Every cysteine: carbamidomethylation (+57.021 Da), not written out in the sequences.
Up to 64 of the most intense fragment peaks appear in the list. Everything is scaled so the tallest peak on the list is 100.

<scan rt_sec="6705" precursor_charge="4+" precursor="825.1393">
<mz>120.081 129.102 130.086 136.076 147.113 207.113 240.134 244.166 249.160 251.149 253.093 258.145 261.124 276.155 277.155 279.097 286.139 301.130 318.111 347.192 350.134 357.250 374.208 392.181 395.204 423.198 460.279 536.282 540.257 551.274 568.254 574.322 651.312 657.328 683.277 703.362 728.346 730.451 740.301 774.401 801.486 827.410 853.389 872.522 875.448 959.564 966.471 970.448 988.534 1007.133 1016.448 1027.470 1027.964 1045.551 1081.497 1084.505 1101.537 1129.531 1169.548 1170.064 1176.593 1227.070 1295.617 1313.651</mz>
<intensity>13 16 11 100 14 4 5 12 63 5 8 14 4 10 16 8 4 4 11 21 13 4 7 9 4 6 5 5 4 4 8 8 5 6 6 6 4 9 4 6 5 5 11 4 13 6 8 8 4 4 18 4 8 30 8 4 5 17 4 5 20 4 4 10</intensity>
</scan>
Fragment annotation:
  147.113 y_1 +K
  276.155 y_2 +E
  347.192 y_3 +A
  460.279 y_4 +L
  574.322 y_5 +N
  703.362 y_6 +E
  774.401 y_7 +A
  875.448 y_8 +T
  988.534 y_9 +I
  1045.551 y_10 +G
  1176.593 y_11 +M
  1313.651 y_12 +H
  657.328 y_12(2+)
  853.389 y_15(2+) +NDY
  1169.548 y_20(2+)
  129.102 y_1-H2O
  130.086 y_1-NH3
  258.145 y_2-H2O
  279.097 int. DY
  286.139 int. DGL
  301.130 int. YH
  120.081 immonium F
  136.076 immonium Y
Call: LVDSMIEDGLWDAFNDYHMGITAENLAEK (prob. 90%)
Mods: none
Monoisotopic mass: 3296.5006 Da
Backbone bonds with an ion: 14 of 28
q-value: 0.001
Observed mass: 3296.528 Da

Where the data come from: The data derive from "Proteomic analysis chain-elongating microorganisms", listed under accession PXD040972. Cell pellets lysed by bead beating in TEAB/NaDOC/B-PER, TCA precipitation, reduction, alkylation, trypsin digestion, HLB SPE; nanoLC C18 (EASY-nLC 1200) with Q Exactive Plus Orbitrap, DDA top 10, label-free quantification. Sample details: organism: Clostridium kluyveri-dominated enrichment culture; material: cell pellet; medium: mineral medium. Digestion of the proteins employed trypsin. Fragmentation was done with HCD.